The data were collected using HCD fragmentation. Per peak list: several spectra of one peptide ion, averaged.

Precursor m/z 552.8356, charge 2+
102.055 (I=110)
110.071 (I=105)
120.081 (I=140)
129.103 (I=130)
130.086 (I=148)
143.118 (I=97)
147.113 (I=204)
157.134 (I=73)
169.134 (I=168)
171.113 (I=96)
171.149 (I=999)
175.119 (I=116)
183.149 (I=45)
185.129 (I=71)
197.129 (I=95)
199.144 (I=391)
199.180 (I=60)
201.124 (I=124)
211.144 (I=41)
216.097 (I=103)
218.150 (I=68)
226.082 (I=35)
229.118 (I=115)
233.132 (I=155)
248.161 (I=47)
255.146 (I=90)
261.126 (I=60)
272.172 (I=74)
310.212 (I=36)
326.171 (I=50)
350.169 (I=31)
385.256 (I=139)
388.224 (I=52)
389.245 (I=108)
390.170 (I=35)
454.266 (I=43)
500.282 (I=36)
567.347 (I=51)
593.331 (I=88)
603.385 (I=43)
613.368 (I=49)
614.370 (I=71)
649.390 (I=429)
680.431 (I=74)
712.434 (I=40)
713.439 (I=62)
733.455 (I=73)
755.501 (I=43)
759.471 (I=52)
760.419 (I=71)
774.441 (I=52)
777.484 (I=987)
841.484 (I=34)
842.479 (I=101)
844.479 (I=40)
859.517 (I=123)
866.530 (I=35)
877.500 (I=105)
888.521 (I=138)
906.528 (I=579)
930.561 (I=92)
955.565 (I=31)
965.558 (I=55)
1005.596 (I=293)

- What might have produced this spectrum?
  VVEPLITLAK, carrying a sodium ion in place of a proton (+21.982 Da) at an undetermined site - secure, 99%

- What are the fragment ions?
  a2+	171.149
y7+	777.484
y8+	906.528
b2+	199.144
y9+	1005.596
y8-H2O+	888.521
int VE-CO	201.124
int VE	229.118
Imm-E	102.055
y7++	389.245
y6+	680.431
int LA-CO	157.134
int LA	185.129
y7-H2O+	759.471
y5+	567.347
int VEP	326.171
int PL-CO	183.149
y4+	454.266
int PL	211.144

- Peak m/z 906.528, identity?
  The ion at m/z 906.528 is y8+, corresponding to the last 8 residues (EPLITLAK), charge 1+.